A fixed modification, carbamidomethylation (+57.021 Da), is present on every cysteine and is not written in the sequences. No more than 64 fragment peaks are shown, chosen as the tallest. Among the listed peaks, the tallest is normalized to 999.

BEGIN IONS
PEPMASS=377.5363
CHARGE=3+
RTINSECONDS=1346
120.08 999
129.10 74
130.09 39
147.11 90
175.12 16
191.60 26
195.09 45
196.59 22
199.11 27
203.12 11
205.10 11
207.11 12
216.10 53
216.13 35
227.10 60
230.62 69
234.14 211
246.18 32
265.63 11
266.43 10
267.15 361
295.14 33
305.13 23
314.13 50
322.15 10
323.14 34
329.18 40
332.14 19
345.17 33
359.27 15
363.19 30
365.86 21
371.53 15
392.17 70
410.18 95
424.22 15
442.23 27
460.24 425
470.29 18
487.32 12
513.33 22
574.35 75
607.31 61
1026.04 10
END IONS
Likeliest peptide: HGQSFSQLVK
P(correct): 99%
Elemental formula: C50H79N15O15
Calculated mass: 1129.5880 Da
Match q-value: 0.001
Source protein: MTOR-associated protein MEAK7 (eak-7, Q21342)
Residues: 209-218
Organism: Caenorhabditis elegans
Order not fixed by the main ion series: H1-G2
Peak annotations:
120.08,immonium F
129.10,y1-H2O
130.09,y1-NH3
147.11,y1
195.09,b2
196.59,b4-H2O²⁺
216.10,QS internal
246.18,y2
305.13,b3-H2O
323.14,b3
329.18,SQL internal
359.27,y3
371.53,prec-H2O³⁺
392.17,b4-H2O
410.18,b4
470.29,y4-NH3
487.32,y4
574.35,y5

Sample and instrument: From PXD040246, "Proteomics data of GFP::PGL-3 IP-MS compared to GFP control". Sample origin: Caenorhabditis elegans. Recorded for this sample: material: embryos; treatment: heat stress (26 °C); extract: GFP-Trap immunoprecipitation. The digest was prepared with trypsin. Instrument: Orbitrap Exploris 480 (fragmentation by HCD).